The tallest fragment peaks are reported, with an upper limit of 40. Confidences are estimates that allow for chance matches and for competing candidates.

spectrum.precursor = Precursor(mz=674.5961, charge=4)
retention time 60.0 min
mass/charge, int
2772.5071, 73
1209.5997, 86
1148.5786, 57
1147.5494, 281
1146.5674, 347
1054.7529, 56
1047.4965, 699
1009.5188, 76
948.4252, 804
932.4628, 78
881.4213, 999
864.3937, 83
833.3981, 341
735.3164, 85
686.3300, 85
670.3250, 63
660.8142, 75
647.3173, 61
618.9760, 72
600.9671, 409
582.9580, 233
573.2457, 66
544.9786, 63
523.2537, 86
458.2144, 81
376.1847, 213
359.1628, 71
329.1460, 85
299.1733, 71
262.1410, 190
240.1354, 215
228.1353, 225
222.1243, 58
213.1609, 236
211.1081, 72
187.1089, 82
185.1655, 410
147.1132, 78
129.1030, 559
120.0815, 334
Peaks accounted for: 147.1132 -> y1, 262.1410 -> y2, 376.1847 -> y3, 523.2537 -> y4, 670.3250 -> y5, 881.4213 -> y7, 1009.5188 -> y8, 1209.5997 -> y10, 458.2144 -> b3, 573.2457 -> b4, 686.3300 -> b5, 833.3981 -> b6, 948.4252 -> b7, 1047.4965 -> b8, 1146.5674 -> b9, 129.1030 -> y1-H2O, 359.1628 -> y3-NH3, 864.3937 -> y7-NH3, 660.8142 -> y11-NH3 2+, 185.1655 -> internal VI-CO, 213.1609 -> internal VI, 228.1353 -> internal VQ, 299.1733 -> internal VQA, 329.1460 -> internal QAE, 735.3164 -> internal PNFFND, 120.0815 -> F immonium
Possible sequences: {"DWRDLFDVVIVQAEKPNFFNDK": 0.99}
PTMs: none; Formula: C125H183N31O36; Precursor mass error: +4.1 ppm; Explained intensity: 78%; From protein: 5'-nucleotidase domain-containing protein 3 (NT5DC3, Q86UY8); Residues: 317-338; Protein's organism: Homo sapiens; Order taken from the database: D1-R3, I10-Q12, A13-E14, P16-N17

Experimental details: Organism of origin: Homo sapiens. Proteolysis was carried out with trypsin. Frag. method: HCD.